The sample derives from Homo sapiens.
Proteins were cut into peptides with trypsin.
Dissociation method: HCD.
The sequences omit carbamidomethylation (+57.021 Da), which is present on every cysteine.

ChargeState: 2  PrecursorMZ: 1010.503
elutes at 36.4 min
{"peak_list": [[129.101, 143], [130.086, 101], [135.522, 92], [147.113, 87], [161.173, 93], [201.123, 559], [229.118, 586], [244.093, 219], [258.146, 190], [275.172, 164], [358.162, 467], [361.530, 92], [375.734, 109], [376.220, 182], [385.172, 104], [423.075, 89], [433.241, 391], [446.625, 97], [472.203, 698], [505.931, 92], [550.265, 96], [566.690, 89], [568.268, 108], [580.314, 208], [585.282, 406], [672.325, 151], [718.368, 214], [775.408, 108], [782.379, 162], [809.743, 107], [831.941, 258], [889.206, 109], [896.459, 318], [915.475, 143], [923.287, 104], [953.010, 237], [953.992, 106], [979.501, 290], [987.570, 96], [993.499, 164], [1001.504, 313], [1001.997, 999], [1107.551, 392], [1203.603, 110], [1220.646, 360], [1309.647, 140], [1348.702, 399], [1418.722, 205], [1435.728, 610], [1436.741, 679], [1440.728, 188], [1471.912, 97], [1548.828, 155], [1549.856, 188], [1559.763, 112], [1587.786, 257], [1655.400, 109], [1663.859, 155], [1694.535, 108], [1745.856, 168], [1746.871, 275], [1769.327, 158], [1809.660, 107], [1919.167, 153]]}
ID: DLENLSQIQNREFGTQK - 99%
Calculated mass: 2019.0021 Da | Share of listed intensity explained: 78% | Cleavages seen: 14 of 16 | Precursor neutral mass: 2018.991 Da
What each peak is:
y1-H2O 129.101
y1-NH3 130.086
y1 147.113
a2 201.123
b2 229.118
internal EN 244.093
y2-NH3 258.146
y2 275.172
b3 358.162
y3 376.220
y4 433.241
b4 472.203
b5-NH3 568.268
y5 580.314
b5 585.282
b6 672.325
y12++ 718.368
b7-H2O 782.379
y14++ 831.941
y15++ 896.459
y16++ 953.010
y8 979.501
precursor-H2O++ 1001.504
precursor-NH3++ 1001.997
y9 1107.551
y10-NH3 1203.603
y10 1220.646
y11 1348.702
y12-NH3 1418.722
y12 1435.728
y12 isotope 1436.741
b12 1440.728
y13 1548.828
b13 1587.786
b15 1745.856
b15 isotope 1746.871